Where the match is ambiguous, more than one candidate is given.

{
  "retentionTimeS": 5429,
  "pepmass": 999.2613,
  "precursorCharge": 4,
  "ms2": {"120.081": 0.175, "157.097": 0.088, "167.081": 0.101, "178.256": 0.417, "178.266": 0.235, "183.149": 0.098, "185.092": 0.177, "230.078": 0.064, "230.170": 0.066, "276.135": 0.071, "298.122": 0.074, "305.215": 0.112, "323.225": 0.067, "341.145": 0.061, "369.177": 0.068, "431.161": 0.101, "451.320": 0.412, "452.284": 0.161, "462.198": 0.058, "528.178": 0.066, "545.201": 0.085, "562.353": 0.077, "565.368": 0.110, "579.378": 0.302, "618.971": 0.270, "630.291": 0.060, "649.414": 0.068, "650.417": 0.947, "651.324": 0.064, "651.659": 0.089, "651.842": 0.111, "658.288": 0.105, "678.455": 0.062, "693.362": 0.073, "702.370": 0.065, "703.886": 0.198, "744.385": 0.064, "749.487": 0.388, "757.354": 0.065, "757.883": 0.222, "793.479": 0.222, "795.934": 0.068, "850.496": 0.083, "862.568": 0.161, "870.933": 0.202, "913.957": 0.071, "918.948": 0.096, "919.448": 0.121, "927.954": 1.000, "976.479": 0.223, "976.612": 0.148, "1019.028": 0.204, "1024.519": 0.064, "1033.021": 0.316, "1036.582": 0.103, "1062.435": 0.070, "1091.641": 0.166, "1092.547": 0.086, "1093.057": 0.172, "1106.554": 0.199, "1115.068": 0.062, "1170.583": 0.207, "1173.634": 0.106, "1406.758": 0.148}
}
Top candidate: (+304.21)-FILDGWHEM(+15.99)EPENPLFQPSPSMN(+0.98)NLVAQK(+304.21) - likely, 80% or (+304.21)-FILDGWHEMEP(+15.99)ENPLFQPSPSMN(+0.98)NLVAQK(+304.21) - unlikely, 5% or (+304.21)-FILDGWHEMEPENP(+15.99)LFQPSPSMN(+0.98)NLVAQK(+304.21) - unlikely, 5%
These differ only in where the modification sits.
Protein: Hydroxyacyl-coenzyme A dehydrogenase, mitochondrial (Hadh, Q61425)
Observed mass: 3993.016 Da
Explained peaks for the leading candidate:
120.081,immonium F
305.215,tag ion
341.145,internal PEN
369.177,internal PSPS
431.161,internal PSMN(+0.98)
451.320,y1
452.284,b1
545.201,internal PSMN(+0.98)N
562.353,y2-17
565.368,b2
579.378,y2
650.417,y3
651.842,b8^2+
658.288,internal PSMN(+0.98)NL
678.455,b3
703.886,y10^2+
749.487,y4
793.479,b4
795.934,y12^2+
850.496,b5
862.568,y5
976.612,y6
1036.582,b6
1091.641,y7
1173.634,b7
1406.758,y10

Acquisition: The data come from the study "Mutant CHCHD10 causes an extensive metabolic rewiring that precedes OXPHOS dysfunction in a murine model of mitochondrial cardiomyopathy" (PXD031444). The sample was obtained from Mus musculus. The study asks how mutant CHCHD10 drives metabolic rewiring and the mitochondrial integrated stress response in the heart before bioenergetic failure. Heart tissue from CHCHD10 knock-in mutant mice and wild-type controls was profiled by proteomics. The sample: material: heart. The peptides come from proteins digested with trypsin. Note that the data were acquired on Orbitrap Fusion Lumos with HCD fragmentation.